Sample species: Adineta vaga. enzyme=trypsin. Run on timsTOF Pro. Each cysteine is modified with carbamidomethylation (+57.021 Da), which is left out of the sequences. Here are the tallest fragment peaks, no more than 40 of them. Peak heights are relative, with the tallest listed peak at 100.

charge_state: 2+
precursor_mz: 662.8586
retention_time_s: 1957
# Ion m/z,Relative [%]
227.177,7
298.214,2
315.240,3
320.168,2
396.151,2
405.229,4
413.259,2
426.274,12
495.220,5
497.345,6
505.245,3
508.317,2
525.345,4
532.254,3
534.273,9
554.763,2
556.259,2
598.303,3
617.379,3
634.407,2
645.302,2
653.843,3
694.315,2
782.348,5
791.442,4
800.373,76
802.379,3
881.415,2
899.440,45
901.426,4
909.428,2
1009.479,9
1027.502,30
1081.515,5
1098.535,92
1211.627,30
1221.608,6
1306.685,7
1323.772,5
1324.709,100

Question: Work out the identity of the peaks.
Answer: 405.23: y3, 534.27: y4, 800.37: y6, 899.44: y7, 1027.50: y8, 1098.54: y9, 1211.63: y10, 227.18: b2, 298.21: b3, 426.27: b4, 525.35: b5, 791.44: b7, 645.30: y5-H2O, 1009.48: y8-H2O, 505.25: y8-H2O++, 1081.52: y9-NH3, 508.32: b5-NH3, 497.35: a5, 1324.71: precursor, 396.15: internal-HEE, 495.22: internal-VHEE

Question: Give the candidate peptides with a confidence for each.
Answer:
1) LLAQVHEEVMR: 99%